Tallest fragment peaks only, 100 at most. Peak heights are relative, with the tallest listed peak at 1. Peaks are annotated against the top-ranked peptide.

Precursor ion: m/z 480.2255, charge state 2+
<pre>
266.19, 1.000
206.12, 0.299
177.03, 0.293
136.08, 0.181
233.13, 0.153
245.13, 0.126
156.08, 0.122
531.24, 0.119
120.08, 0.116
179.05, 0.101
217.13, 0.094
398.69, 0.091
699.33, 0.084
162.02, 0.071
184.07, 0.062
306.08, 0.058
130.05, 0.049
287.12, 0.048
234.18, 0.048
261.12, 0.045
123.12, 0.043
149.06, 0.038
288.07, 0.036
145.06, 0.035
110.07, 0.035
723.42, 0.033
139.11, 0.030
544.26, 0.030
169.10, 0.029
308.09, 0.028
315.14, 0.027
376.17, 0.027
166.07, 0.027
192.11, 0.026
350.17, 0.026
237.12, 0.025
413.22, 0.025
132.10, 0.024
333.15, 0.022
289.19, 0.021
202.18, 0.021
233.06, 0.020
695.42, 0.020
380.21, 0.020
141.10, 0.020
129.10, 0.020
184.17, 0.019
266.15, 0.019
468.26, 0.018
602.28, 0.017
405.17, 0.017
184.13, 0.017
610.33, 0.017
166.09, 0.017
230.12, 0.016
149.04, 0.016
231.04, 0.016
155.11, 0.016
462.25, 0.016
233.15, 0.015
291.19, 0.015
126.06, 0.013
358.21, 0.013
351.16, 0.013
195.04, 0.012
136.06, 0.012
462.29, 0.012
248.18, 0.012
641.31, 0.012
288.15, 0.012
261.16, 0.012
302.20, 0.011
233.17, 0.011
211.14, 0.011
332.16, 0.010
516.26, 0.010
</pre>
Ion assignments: y_1 +H 156.08; y_2 +M 287.12; y_4 +PF 531.24; y_5 +A 602.28; y_6 +P 699.33; y_6^2+ 350.17; y_7^2+ +P 398.69; b_2 +YP 261.12; a_2 233.13; int. PPA 266.15; int. PFM 376.17; int. PAPF 413.22; int. PAPFM 544.26; int. PPAPFM 641.31; imm H 110.07; imm F 120.08; imm Y 136.08
Interpretation: YPPAPFMH 99%
PTMs: none; Calculated mass: 958.4371 Da; Error: -0.7 ppm; Bonds covered: 6 of 7; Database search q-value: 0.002; Neutral mass: 958.436 Da

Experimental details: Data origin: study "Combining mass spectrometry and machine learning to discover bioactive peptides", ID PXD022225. Origin (species): Mus musculus. The experiment did not involve protease digestion of the sample. Frag. method: HCD.